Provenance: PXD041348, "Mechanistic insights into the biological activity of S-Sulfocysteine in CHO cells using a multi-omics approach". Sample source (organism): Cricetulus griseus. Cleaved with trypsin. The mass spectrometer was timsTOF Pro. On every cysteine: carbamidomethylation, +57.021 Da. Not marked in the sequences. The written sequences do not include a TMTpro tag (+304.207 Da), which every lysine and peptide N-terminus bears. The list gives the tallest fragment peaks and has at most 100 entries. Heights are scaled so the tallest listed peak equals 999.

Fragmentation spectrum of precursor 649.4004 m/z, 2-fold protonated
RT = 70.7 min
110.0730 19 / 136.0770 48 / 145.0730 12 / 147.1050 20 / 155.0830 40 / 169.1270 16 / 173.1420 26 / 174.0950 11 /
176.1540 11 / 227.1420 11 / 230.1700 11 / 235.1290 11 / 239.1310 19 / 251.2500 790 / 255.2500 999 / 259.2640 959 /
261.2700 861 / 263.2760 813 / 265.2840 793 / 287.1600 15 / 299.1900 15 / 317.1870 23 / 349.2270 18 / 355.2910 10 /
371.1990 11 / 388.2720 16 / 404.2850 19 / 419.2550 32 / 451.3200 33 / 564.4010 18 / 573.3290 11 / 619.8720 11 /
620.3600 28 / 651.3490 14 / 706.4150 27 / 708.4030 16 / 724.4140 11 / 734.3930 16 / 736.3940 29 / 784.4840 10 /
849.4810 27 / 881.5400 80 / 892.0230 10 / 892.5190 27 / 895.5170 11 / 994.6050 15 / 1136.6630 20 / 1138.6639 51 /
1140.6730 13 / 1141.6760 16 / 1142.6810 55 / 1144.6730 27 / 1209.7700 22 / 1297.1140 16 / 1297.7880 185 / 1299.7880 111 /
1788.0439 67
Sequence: VSEAGVK
Estimated probability: 0.45
Fragment ions: b1 at 404.2850 | y1 at 451.3200 | b3 at 620.3600